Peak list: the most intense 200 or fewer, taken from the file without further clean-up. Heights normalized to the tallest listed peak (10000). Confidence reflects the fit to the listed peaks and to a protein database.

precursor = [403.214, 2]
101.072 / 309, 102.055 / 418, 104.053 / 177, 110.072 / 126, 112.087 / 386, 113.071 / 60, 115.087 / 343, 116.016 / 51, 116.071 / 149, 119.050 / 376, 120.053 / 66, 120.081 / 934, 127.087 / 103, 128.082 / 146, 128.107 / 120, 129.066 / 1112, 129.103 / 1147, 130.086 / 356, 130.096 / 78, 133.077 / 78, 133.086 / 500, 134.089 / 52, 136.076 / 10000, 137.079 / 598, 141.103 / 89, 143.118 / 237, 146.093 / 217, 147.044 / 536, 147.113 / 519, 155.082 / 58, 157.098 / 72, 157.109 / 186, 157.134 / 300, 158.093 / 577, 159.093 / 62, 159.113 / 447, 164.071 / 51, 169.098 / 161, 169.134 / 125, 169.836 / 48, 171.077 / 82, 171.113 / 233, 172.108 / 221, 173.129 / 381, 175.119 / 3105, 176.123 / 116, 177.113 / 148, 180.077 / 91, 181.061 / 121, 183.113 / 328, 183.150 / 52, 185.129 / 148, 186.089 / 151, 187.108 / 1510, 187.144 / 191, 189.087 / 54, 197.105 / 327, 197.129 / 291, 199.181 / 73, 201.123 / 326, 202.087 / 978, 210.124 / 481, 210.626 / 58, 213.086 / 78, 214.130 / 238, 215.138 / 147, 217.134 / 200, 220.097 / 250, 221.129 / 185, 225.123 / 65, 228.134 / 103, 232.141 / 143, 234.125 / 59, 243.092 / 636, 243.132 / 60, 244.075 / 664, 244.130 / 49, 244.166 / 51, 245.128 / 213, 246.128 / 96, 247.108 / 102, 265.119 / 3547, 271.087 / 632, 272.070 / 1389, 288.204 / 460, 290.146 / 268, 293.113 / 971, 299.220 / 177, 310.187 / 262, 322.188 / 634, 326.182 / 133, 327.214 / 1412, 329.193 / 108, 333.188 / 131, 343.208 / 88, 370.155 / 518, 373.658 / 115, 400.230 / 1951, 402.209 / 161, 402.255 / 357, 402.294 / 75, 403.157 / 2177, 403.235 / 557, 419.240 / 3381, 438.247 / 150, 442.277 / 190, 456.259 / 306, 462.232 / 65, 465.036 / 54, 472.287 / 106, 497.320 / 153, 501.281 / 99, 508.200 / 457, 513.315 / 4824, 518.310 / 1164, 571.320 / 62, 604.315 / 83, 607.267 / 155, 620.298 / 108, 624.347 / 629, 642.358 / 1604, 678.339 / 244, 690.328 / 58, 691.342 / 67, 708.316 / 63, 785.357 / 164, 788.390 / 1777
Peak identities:
y2 +PA: 187.108
y3 +R: 343.208
y4 +G: 400.230
y5 +L: 513.315
y6 +E: 642.358
b2 +YE: 293.113
y2-H2O: 169.098
y3-NH3: 326.182
y6-H2O: 624.347
a2: 265.119
int LG-CO: 143.118
int LG: 171.113
int GR: 214.130
int EL-CO: 215.138
int EL-H2O: 225.123
int EL: 243.132
int LGR: 327.214
int ELGR: 456.259
imm. E: 102.055
imm. R-NH3: 112.087
imm. Y: 136.076
imm. Y+i: 137.079
Top candidate: YELGRPA
Match probability: 95%
Other candidates: none found
Mods: none
Molecular formula: C36H56N10O11
Calculated monoisotopic mass: 804.4130 Da
Intensity explained: 45%
Cleavages seen: 5 of 6
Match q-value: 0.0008
Protein match: Small ribosomal subunit protein eS8 (RPS8, P62241)
Protein positions: 27-33
Measured neutral mass: 804.413 Da
Termini: one end was not made by the enzyme

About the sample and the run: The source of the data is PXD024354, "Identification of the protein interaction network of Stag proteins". The specimen is from Homo sapiens. Conditions of this sample: strain: HCT116 RAD21-mAID-mClover OsTIR1; material: chromatin-bound protein immunoprecipitate. Protease used: trypsin. The measurements were made on Q Exactive. The software merged each recognised isotope cluster into one peak at charge 1.